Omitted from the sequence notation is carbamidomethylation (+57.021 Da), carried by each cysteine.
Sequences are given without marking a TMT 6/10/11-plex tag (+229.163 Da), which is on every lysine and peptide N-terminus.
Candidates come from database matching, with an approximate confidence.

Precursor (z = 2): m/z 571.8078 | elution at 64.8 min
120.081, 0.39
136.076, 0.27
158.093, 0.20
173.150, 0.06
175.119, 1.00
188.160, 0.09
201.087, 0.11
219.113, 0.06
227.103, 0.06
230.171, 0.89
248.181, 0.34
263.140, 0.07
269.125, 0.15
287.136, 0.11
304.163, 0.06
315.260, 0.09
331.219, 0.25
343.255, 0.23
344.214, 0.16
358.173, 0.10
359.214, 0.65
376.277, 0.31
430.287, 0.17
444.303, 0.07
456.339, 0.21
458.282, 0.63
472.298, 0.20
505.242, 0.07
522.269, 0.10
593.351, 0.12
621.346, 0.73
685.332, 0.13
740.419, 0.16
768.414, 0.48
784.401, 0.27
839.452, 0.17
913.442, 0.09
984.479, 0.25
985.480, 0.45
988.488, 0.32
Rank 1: EVYFAER, 0.99
PTMs: only the fixed ones
Monoisotopic mass: 1141.5971 Da
Cleavages seen: 6 of 6
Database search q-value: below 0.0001
Source protein: Cysteine-rich protein 1 (Crip1, P63254)
Position in protein: 10-16
Organism: Mus musculus
Precursor neutral mass: 1141.601 Da
Order not fixed by the main ion series: none
Fragment assignments: y1 = 175.119, whole tag = 230.171, b3 = 621.346, b1 = 359.214, b2 = 458.282, b4 = 768.414, imm. F = 120.081, imm. Y = 136.076, y6 = 784.401, a1 = 331.219, y1-NH3 = 158.093, b5 = 839.452, a2 = 430.287, a4 = 740.419, y5 = 685.332, a3 = 593.351, y2-NH3 = 287.136, int(AE) = 201.087, y3-NH3 = 358.173, y4 = 522.269, int(VY) = 263.140, y4-NH3 = 505.242, int(FA) = 219.113, y2 = 304.163

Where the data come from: The specimen is from Mus musculus. The sample: material: spinal cord, Triton X-100 insoluble fraction; extract: 0.5% Triton X-100 insoluble fraction. Protease used: trypsin. Data acquired on Orbitrap Fusion Lumos.